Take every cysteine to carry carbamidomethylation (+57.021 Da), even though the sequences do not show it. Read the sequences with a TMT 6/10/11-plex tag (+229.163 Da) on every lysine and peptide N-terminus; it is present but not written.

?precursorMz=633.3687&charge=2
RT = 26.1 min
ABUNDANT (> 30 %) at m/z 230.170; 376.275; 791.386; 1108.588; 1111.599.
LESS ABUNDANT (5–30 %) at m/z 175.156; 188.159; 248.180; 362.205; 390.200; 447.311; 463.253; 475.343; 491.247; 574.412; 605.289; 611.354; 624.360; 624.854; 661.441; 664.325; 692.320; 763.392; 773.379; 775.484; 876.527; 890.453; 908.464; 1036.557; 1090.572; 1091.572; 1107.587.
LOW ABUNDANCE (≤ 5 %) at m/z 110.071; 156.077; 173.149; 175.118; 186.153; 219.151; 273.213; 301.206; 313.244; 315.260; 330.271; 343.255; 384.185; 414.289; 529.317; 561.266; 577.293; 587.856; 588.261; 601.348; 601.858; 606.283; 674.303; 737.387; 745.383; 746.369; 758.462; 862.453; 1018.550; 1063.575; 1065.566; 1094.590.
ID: CTNSVVK
Estimated confidence: 99%
Modified residues: only the fixed ones
Theoretical neutral mass: 1264.7215 Da
Intensity explained: 65%
Bonds covered: 6 of 6
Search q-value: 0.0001
Peak assignments:
* 376.275 = y1
* 475.343 = y2
* 574.412 = y3
* 661.441 = y4
* 775.484 = y5
* 876.527 = y6
* 390.200 = b1
* 491.247 = b2
* 605.289 = b3
* 692.320 = b4
* 791.386 = b5
* 890.453 = b6
* 758.462 = y5-NH3
* 588.261 = b3-NH3
* 674.303 = b4-H2O
* 773.379 = b5-H2O
* 362.205 = a1
* 463.253 = a2
* 577.293 = a3
* 664.325 = a4
* 763.392 = a5
* 624.360 = p-H2O++
* 624.854 = p-NH3++
* 230.170 = cleaved tag

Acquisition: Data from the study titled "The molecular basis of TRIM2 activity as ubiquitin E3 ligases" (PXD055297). Species listed for the study: Homo sapiens and Mus musculus. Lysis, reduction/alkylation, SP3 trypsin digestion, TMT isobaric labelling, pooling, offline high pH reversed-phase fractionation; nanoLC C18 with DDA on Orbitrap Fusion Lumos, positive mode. Experimental condition: method: TMT isobaric labelling, high pH reversed-phase fractionation, nanoLC-MS/MS DDA; fraction: fraction 11. The proteins underwent trypsin digestion. The method of fragmentation was HCD.